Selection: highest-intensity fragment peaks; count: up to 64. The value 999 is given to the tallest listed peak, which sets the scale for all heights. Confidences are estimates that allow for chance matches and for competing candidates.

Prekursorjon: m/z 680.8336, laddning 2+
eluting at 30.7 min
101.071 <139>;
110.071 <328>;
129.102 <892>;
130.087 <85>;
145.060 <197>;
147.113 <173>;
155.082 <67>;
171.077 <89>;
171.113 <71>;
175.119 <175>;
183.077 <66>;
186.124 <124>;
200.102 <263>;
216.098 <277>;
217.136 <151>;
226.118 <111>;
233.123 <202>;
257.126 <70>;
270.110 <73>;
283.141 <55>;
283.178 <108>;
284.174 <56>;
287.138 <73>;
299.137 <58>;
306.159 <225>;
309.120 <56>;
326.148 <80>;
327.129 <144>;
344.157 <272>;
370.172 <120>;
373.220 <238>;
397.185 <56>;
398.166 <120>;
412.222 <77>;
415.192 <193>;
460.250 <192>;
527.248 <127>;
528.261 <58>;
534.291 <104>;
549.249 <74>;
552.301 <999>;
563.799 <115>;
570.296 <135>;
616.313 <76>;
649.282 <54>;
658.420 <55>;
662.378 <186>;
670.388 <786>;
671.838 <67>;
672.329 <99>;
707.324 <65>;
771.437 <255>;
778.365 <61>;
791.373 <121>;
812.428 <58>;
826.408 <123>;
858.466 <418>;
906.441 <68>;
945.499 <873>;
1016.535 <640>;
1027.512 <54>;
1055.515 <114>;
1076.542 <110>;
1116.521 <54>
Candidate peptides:
1) VQRADLENEMR (0.90)
Mods: none; Monoisotopic mass: 1359.6565 Da; Precursor error: -2.8 ppm; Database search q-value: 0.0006; Source protein: GTP-binding protein 4 (Gtpbp4, Q99ME9); Location: 515-525; Taxon: Mus musculus; Precursor neutral mass: 1359.653 Da; Residues whose order the peaks leave open: V1-D5, L6-E7, N8-E9
Matched peaks:
imm Q: 101.07
y1: 175.12
y2: 306.16
b9^2+: 528.26
y4: 549.25
b5: 570.30
precursor-H2O^2+: 671.84
precursor-NH3^2+: 672.33
y6: 791.37
b7: 812.43
a9: 1027.51
b9: 1055.52
y9-NH3: 1116.52

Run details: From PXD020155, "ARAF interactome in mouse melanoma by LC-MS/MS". Origin (species): Mus musculus. Sample details: strain: NRAS-mutated mouse melanoma cells; material: cultured melanoma cells; medium: HAM F-12 with 10% fetal bovine serum; extract: anti-ARAF immunoprecipitation, on-bead tryptic digest. Digestion protease: trypsin. Measured on Q Exactive HF-X (HCD).